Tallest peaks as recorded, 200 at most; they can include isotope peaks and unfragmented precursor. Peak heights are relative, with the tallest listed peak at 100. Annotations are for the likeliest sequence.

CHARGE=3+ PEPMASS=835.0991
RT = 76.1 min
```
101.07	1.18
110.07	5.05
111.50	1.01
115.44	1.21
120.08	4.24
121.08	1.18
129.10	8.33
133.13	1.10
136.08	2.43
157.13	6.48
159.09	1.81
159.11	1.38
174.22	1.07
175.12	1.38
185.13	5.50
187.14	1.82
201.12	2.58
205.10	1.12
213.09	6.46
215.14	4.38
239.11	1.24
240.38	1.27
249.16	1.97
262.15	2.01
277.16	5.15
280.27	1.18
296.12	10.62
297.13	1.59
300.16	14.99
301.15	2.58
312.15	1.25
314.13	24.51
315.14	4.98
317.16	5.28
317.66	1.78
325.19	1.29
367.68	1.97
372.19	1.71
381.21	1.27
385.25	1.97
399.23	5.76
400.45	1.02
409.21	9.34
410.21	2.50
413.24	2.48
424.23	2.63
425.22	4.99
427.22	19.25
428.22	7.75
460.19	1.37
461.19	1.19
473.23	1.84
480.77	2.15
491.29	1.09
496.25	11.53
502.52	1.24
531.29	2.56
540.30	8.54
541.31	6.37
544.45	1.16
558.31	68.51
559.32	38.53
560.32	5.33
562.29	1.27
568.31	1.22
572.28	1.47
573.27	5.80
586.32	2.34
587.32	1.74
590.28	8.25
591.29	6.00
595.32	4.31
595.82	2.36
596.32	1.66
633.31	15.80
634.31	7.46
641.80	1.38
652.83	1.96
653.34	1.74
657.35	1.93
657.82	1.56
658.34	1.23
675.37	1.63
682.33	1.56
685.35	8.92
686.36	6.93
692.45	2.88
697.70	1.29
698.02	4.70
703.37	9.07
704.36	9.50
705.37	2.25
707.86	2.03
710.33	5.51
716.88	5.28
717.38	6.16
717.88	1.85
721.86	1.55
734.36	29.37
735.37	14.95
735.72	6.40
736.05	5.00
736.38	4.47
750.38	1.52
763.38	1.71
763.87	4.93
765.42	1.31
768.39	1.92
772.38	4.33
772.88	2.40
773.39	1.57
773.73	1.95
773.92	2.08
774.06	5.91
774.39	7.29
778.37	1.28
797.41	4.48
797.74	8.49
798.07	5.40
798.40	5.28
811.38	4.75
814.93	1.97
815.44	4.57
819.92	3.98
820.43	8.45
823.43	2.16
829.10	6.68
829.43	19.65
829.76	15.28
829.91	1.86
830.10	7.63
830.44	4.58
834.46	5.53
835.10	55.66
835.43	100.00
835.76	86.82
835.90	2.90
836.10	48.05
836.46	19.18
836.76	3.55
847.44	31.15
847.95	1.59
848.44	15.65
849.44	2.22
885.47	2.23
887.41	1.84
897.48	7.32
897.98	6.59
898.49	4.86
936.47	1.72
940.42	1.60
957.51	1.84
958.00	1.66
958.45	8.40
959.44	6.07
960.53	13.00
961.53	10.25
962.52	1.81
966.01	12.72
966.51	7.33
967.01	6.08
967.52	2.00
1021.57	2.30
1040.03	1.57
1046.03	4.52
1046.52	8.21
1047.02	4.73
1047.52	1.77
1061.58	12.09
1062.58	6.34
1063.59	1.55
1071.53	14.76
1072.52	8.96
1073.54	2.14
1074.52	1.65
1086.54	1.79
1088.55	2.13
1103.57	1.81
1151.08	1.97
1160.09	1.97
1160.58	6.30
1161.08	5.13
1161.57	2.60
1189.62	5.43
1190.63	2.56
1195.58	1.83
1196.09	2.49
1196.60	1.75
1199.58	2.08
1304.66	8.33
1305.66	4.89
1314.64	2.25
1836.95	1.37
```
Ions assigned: 110.07 imm(H), 120.08 imm(F), 121.08 imm(F) isotope, 136.08 imm(Y), 157.13 a2, 175.12 y1, 185.13 b2, 187.14 int. TI-CO, 215.14 int. TI, 239.11 int. HT, 262.15 y2, 300.16 b3, 317.16 y5^2, 317.66 y5^2 isotope, 367.68 y6^2, 372.19 int. KDGA, 385.25 a4, 413.24 b4, 424.23 y7^2, 425.22 y3, 480.77 y8^2, 496.25 y4, 531.29 y9^2, 573.27 b5, 586.32 y11-H2O^2, 595.32 y11^2, 595.82 y11^2 isotope, 596.32 y11^2 2nd isotope, 633.31 y5, 634.31 y5 isotope, 652.83 y12^2, 653.34 y12^2 isotope, 657.82 b11^2, 710.33 b6, 716.88 y13^2, 717.38 y13^2 isotope, 717.88 y13^2 2nd isotope, 721.86 b13^2, 734.36 y6, 763.38 b14-H2O^2, 763.87 b14-NH3^2, 772.38 b14^2, 772.88 b14^2 isotope, 773.73 y20^3, 797.41 y21^3, 797.74 y21^3 isotope, 798.07 y21^3 2nd isotope, 798.40 y21^3 3rd isotope, 811.38 b7, 819.92 b15-H2O^2, 829.10 parent-H2O^3, 829.43 parent-NH3^3, 829.76 parent-NH3^3 isotope, 830.10 parent-NH3^3 2nd isotope, 830.44 parent-NH3^3 3rd isotope, 835.10 parent^3, 835.43 parent^3 isotope, 835.76 parent^3 2nd isotope, 836.10 parent^3 3rd isotope, 847.44 y7, 848.44 y7 isotope, 849.44 y7 2nd isotope, 885.47 b16^2, 897.48 y16^2, 897.98 y16^2 isotope, 957.51 y17-NH3^2, 958.00 y17-NH3^2 isotope, 958.45 b8, 959.44 b8 isotope, 960.53 y8, 961.53 y8 isotope, 962.52 y8 2nd isotope, 966.01 y17^2, 966.51 y17^2 isotope, 967.01 y17^2 2nd isotope, 967.52 y17^2 3rd isotope, 1040.03 b19^2, 1046.03 y18^2, 1046.52 y18^2 isotope, 1047.02 y18^2 2nd isotope, 1047.52 y18^2 3rd isotope, 1061.58 y9, 1062.58 y9 isotope, 1063.59 y9 2nd isotope, 1071.53 b9, 1151.08 y20-H2O^2, 1160.09 y20^2, 1189.62 y11, 1190.63 y11 isotope, 1304.66 y12, 1305.66 y12 isotope, 1314.64 b11
Best candidate: IADLC[Carbamidomethyl]HTFIKDGATILTHAYSR
Probability correct: 99%
Chemical formula: C111H175N31O33S | Monoisotopic mass: 2502.2689 Da | Error: +2.6 ppm | Matched intensity: 61% | Cleavages seen: 20 of 21 | Species: Homo sapiens

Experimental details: The sample was taken from Homo sapiens. The sample: extract: whole proteome; method: triplex SILAC (light/medium/heavy), basic reversed-phase fractionation, Q Exactive; silac mix: light DMSO, medium lenalidomide 1 uM, heavy lenalidomide 10 uM; fraction: 05. Proteins were proteolysed with trypsin. Ions fragmented via HCD.